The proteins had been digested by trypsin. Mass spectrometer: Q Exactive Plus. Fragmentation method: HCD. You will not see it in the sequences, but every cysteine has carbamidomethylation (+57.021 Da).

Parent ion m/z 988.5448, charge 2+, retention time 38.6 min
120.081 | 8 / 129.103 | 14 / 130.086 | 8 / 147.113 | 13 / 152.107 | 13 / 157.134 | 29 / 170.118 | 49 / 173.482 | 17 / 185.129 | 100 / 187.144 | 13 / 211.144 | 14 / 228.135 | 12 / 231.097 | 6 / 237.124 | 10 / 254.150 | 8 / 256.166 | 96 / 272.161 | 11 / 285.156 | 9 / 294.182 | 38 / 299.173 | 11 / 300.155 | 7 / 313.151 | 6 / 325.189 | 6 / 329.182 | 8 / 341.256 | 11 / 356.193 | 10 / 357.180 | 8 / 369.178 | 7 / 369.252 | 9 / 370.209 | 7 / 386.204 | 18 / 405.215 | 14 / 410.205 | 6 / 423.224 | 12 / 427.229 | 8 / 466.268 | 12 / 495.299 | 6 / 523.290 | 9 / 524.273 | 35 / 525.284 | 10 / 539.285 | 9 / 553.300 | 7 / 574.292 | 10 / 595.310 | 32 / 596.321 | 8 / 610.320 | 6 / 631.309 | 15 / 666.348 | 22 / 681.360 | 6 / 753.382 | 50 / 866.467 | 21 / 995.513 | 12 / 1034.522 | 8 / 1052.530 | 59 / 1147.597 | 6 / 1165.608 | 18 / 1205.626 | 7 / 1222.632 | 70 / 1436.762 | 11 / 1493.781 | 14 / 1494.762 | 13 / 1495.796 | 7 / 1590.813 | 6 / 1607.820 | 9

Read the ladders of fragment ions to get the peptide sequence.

Precursor m/z 988.5448, charge 2+, neutral mass 1975.075 Da.

From a start of water plus a proton (19.018), the y ions read from the C-terminal end:
y1 147.113: +128.095 = K
y2 294.182: +147.069 = F
y3 423.224: +129.042 = E
y4 524.273: +101.049 = T
y5 595.310: +71.037 = A
y6 666.348: +71.038 = A
y7 753.382: +87.034 = S
y8 866.467: +113.085 = L/I
y9 995.513: +129.046 = E
y10 1052.530: +57.017 = G
y11 1165.608: +113.078 = L/I
y12 1222.632: +57.024 = G
y 1436.762: +214.130 = tentatively L/I + T, order unknown
y 1493.781: +57.019 = G
y 1607.820: +114.039 = N
Remaining mass between the last y ion and MH+: 368.26 = a stretch of undetermined residues

The b ions, taken from the N-terminus, build up from a proton (1.007):
b2 185.129: +184.122 = tentatively A + L/I, order unknown
b3 256.166: +71.037 = A
b4 369.252: +113.086 = L/I

Combined: <gap 184.122>ALNG<gap 214.130>GLGELSAATEFK. These steps give only the mass of each gap. L is written for L/I.

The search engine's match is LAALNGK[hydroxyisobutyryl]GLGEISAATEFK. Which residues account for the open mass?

184.122 Da is LA, whose residues add up to 184.121.
214.130 Da is K[hydroxyisobutyryl], whose residues add up to 214.132.
The whole peptide comes to 1975.063 Da, against 1975.075 measured.

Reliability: fairly confident
Identified fragments:
| m/z | ion |
|---|---|
| 120.081 | immonium F |
| 129.103 | y1-18 |
| 130.086 | y1-17 |
| 147.113 | y1 |
| 157.134 | a2 |
| 185.129 | b2 |
| 228.135 | int(LN) |
| 231.097 | int(TE) |
| 256.166 | b3 |
| 272.161 | int(GK[hydroxyisobutyryl]) |
| 285.156 | int(LNG) |
| 294.182 | y2 |
| 299.173 | int(ALN) |
| 300.155 | int(LGE) |
| 329.182 | int(GK[hydroxyisobutyryl]G) |
| 341.256 | a4 |
| 356.193 | int(ALNG) |
| 357.180 | int(GLGE) |
| 369.252 | b4 |
| 370.209 | int(AALN) |
| 386.204 | int(NGK[hydroxyisobutyryl]) |
| 405.215 | y3-18 |
| 423.224 | y3 |
| 466.268 | b5-17 |
| 523.290 | b6-17 |
| 524.273 | y4 |
| 595.310 | y5 |
| 666.348 | y6 |
| 753.382 | y7 |
| 866.467 | y8 |
| 995.513 | y9 |
| 1034.522 | y10-18 |
| 1052.530 | y10 |
| 1147.597 | y11-18 |
| 1165.608 | y11 |
| 1222.632 | y12 |
| 1436.762 | y13 |
| 1493.781 | y14 |
| 1590.813 | y15-17 |
| 1607.820 | y15 |